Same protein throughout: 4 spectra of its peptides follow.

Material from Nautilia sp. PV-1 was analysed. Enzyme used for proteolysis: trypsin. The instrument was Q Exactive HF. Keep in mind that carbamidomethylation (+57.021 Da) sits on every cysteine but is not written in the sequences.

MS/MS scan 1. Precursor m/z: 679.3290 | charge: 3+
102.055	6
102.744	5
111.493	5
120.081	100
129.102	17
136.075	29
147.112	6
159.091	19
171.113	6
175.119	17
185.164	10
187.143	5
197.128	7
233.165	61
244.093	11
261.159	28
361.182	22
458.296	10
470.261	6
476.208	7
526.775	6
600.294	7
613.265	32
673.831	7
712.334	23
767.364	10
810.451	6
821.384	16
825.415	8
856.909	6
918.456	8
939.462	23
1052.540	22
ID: FLNEWFM(ox)LNIVHDGER
Confidence: almost certain, 99%
Fragment ions:
102.055	6	immonium E
102.744	5	unknown
111.493	5	unknown
120.081	100	immonium F
129.102	17	unknown
136.075	29	unknown
147.112	6	unknown
159.091	19	immonium W
171.113	6	unknown
175.119	17	y1
185.164	10	unknown
187.143	5	unknown
197.128	7	unknown
233.165	61	a2
244.093	11	int. NE
261.159	28	b2
361.182	22	y3
458.296	10	unknown
470.261	6	unknown
476.208	7	y4
526.775	6	y9++
600.294	7	y10++
613.265	32	y5
673.831	7	y11++
712.334	23	y6
767.364	10	unknown
810.451	6	unknown
821.384	16	unknown
825.415	8	y7
856.909	6	unknown
918.456	8	unknown
939.462	23	y8
1052.540	22	y9

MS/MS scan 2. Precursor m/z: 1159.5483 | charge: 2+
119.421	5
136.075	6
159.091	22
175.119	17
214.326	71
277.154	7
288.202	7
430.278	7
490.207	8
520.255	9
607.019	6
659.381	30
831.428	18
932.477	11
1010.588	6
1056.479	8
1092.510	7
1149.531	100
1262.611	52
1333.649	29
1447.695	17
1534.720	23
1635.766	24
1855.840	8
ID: IYWGYTSNALGCTGDGTAAALR
Confidence: almost certain, 99%
Fragment ions:
119.421	5	unknown
136.075	6	immonium Y
159.091	22	immonium W
175.119	17	y1
214.326	71	unknown
277.154	7	b2
288.202	7	y2
430.278	7	y4
490.207	8	unknown
520.255	9	b4
607.019	6	unknown
659.381	30	y7
831.428	18	y9
932.477	11	y10
1010.588	6	unknown
1056.479	8	b9
1092.510	7	y11
1149.531	100	y12
1262.611	52	y13
1333.649	29	y14
1447.695	17	y15
1534.720	23	y16
1635.766	24	y17
1855.840	8	y19

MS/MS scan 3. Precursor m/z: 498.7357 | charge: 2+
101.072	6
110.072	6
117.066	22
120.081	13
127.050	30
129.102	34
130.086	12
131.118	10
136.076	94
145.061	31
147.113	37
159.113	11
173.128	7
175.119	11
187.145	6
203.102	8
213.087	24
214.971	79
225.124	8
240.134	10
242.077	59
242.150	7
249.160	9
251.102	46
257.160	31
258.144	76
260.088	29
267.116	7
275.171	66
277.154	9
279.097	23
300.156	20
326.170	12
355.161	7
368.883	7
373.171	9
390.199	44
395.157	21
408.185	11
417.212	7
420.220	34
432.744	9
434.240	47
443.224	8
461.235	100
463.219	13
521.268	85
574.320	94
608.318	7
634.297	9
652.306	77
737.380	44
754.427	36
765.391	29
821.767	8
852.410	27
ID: GSDYLADQK
Confidence: almost certain, 99%
Fragment ions:
101.072	6	immonium Q
110.072	6	unknown
117.066	22	a2
120.081	13	unknown
127.050	30	b2-H2O
129.102	34	y1-H2O
130.086	12	y1-NH3
131.118	10	unknown
136.076	94	immonium Y
145.061	31	b2
147.113	37	y1
159.113	11	unknown
173.128	7	unknown
175.119	11	unknown
187.145	6	unknown
203.102	8	unknown
213.087	24	unknown
214.971	79	unknown
225.124	8	unknown
240.134	10	unknown
242.077	59	b3-H2O
242.150	7	unknown
249.160	9	int. YL-CO
251.102	46	int. DY-CO
257.160	31	y2-H2O
258.144	76	y2-NH3
260.088	29	b3
267.116	7	unknown
275.171	66	y2
277.154	9	int. YL
279.097	23	int. DY
300.156	20	int. LAD
326.170	12	unknown
355.161	7	unknown
368.883	7	unknown
373.171	9	y3-NH3
390.199	44	y3
395.157	21	unknown
408.185	11	unknown
417.212	7	unknown
420.220	34	unknown
432.744	9	unknown
434.240	47	unknown
443.224	8	y4-H2O
461.235	100	y4
463.219	13	int. DYLA
521.268	85	unknown
574.320	94	y5
608.318	7	unknown
634.297	9	unknown
652.306	77	unknown
737.380	44	y6
754.427	36	unknown
765.391	29	unknown
821.767	8	unknown
852.410	27	y7

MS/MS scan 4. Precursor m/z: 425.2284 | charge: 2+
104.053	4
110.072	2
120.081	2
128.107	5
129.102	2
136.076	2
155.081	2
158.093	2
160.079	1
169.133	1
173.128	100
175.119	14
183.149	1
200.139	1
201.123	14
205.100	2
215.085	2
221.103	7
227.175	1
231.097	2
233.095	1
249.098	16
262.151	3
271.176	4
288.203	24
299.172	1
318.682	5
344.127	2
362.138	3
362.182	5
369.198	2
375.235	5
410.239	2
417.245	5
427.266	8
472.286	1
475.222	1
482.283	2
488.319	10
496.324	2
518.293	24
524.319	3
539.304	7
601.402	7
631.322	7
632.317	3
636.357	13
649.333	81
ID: SIMTEIR
Confidence: almost certain, 99%
Fragment ions:
104.053	4	immonium M
110.072	2	unknown
120.081	2	unknown
128.107	5	unknown
129.102	2	unknown
136.076	2	unknown
155.081	2	unknown
158.093	2	y1-NH3
160.079	1	unknown
169.133	1	unknown
173.128	100	a2
175.119	14	y1
183.149	1	unknown
200.139	1	unknown
201.123	14	b2
205.100	2	int. MT-CO
215.085	2	int. MT-H2O
221.103	7	unknown
227.175	1	unknown
231.097	2	int. TE
233.095	1	int. MT
249.098	16	unknown
262.151	3	unknown
271.176	4	y2-NH3
288.203	24	y2
299.172	1	unknown
318.682	5	unknown
344.127	2	int. MTE-H2O
362.138	3	int. MTE
362.182	5	unknown
369.198	2	unknown
375.235	5	unknown
410.239	2	unknown
417.245	5	y3
427.266	8	unknown
472.286	1	unknown
475.222	1	int. IMTE
482.283	2	unknown
488.319	10	unknown
496.324	2	unknown
518.293	24	y4
524.319	3	unknown
539.304	7	unknown
601.402	7	unknown
631.322	7	y5-H2O
632.317	3	unknown
636.357	13	unknown
649.333	81	y5
Likely also present: KQGIPIPGIGHR (3+, m/z 424.92): y3 369.198, b4 427.266, y4 482.283, b5 524.319, y5 539.304, y6 636.357

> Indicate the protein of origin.
succinate dehydrogenase (NAMH_1126, B9LA64, Nautilia profundicola).

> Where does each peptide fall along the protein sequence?
GSDYLADQK (73-81), FLNEWFMLNIVHDGER (151-166), IYWGYTSNALGCTGDGTAAALR (198-219), SIMTEIR (283-289).

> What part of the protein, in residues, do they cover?
They cover 10% of the protein, 54 of its 568 residues.